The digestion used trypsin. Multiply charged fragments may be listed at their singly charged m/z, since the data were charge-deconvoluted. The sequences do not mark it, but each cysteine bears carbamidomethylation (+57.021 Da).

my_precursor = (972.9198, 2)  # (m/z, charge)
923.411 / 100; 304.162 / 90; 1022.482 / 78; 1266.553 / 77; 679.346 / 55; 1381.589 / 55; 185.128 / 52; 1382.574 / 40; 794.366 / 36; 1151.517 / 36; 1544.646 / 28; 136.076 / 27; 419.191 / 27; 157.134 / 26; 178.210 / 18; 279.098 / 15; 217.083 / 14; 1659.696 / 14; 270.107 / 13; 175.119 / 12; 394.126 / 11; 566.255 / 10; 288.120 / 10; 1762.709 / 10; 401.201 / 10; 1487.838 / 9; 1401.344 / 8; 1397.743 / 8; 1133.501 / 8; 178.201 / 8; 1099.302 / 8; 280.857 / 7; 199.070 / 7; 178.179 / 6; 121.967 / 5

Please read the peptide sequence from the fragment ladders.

In neutral form, the 2+ precursor at m/z 972.9198 has a mass of 1943.825 Da.

y ladder as read from the C-terminus, with water plus a proton (19.018) as the base:
y1 175.119: +156.101 = R
y2 304.162: +129.043 = E
y3 419.191: +115.029 = D
y4 566.255: +147.064 = F
y5 679.346: +113.091 = L/I
y6 794.366: +115.020 = D
y7 923.411: +129.045 = E
y8 1022.482: +99.071 = V
y9 1151.517: +129.035 = E
y10 1266.553: +115.036 = D
y11 1381.589: +115.036 = D
y12 1544.646: +163.057 = Y
From: last y ion; to: whole peptide (MH+); difference: 400.19 = a gap, left open

In the b series, reading runs from the N-terminus and begins at a proton (1.007):
b2 185.128: +184.121 = a gap, perhaps A + L/I
b4 401.201: +216.073 = a gap, perhaps D + T, or E + S

From these steps alone: [184.121 Da][216.073 Da]YDDEVEDLFDER. L = Leu or Ile.

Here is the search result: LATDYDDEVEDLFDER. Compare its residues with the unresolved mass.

- LA: calculated 184.121, observed 184.121
- TD: calculated 216.075, observed 216.073
Whole peptide: calculated 1943.827 Da, measured 1943.825.

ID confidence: 99%
Marked peaks:
Imm-Y 136.076
a2 157.134
y1 175.119
b2 185.128
int(TD-H2O) 199.070
int(TD) 217.083
int(ATD-H2O) 270.107
int(DY) 279.098
int(ATD) 288.120
y2 304.162
int(DYD) 394.126
b4 401.201
y3 419.191
y4 566.255
y5 679.346
y6 794.366
y7 923.411
y8 1022.482
y9-H2O 1133.501
y9 1151.517
y10 1266.553
y11 1381.589
y12 1544.646
y13 1659.696